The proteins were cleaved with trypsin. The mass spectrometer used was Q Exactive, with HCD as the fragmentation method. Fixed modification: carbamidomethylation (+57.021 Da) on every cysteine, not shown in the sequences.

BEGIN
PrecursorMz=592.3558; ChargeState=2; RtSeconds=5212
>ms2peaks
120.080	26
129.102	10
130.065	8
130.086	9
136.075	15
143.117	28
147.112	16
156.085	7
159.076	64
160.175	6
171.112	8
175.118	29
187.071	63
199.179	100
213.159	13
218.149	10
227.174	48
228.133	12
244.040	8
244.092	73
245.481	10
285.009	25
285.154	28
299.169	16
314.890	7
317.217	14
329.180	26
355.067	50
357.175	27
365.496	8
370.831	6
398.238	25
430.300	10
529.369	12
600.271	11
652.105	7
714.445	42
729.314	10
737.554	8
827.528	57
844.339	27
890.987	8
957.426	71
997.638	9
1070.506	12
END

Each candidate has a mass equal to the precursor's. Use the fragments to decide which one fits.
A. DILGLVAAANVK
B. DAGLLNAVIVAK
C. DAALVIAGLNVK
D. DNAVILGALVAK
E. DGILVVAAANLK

Answer: B, DAGLLNAVIVAK. b and y ions with a match: 1 for A, 11 for B, 4 for C, 4 for D and 1 for E.

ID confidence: very strong
Fragment assignments: 129.102 y1-H2O+; 130.086 y1-NH3+; 147.112 y1+; 159.076 a2+; 187.071 b2+; 218.149 y2+; 244.092 b3+; 285.154 int NAV; 299.169 int LNA; 317.217 y3+; 329.180 a4+; 357.175 b4+; 398.238 int GLLN; 430.300 y4+; 529.369 y5+; 714.445 y7+; 827.528 y8+; 997.638 y10+